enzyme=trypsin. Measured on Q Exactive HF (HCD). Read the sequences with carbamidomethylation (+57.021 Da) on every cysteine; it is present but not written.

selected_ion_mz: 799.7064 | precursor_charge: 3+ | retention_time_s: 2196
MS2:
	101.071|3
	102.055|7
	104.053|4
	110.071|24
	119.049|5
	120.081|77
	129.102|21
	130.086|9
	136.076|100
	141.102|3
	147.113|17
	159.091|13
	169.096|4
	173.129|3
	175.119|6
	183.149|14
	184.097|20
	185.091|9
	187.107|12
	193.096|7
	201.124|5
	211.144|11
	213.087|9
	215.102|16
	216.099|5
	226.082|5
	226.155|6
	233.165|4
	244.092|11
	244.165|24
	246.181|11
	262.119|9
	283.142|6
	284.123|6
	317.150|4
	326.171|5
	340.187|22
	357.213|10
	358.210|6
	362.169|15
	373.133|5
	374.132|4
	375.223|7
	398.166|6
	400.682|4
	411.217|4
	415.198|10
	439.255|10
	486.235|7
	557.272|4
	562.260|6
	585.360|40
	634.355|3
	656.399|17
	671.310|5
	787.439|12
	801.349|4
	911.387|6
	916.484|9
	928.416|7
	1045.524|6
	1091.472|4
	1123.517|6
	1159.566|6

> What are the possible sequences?
WK(succ)AANEAGYFNEEMAPIEVK
Certainty: 99%

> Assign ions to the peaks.
147.113 y1 | 246.181 y2 | 375.223 y3 | 585.360 y5 | 656.399 y6 | 787.439 y7 | 916.484 y8 | 1045.524 y9 | 1159.566 y10 | 415.198 b2 | 486.235 b3 | 557.272 b4 | 671.310 b5 | 400.682 b6++ | 928.416 b8 | 1091.472 b9 | 129.102 y1-H2O | 130.086 y1-NH3 | 357.213 y3-H2O | 911.387 b8-NH3 | 141.102 internal AP-CO | 169.096 internal AP | 183.149 internal PI-CO | 211.144 internal PI | 216.099 internal NE-CO | 226.082 internal NE-H2O | 244.092 internal NE | 262.119 internal FN | 340.187 internal PIE | 373.133 internal NEE | 439.255 internal PIEV | 102.055 immonium E | 104.053 immonium M | 120.081 immonium F | 136.076 immonium Y | 159.091 immonium W
Probably co-isolated: DPANYILHAVLVHSGDNHGGHYVVYLNPK (4+, m/z 800.66): 213.087 b2 | 244.165 y2 | 284.123 b3 | 358.210 y3 | 398.166 b4 | 634.355 y5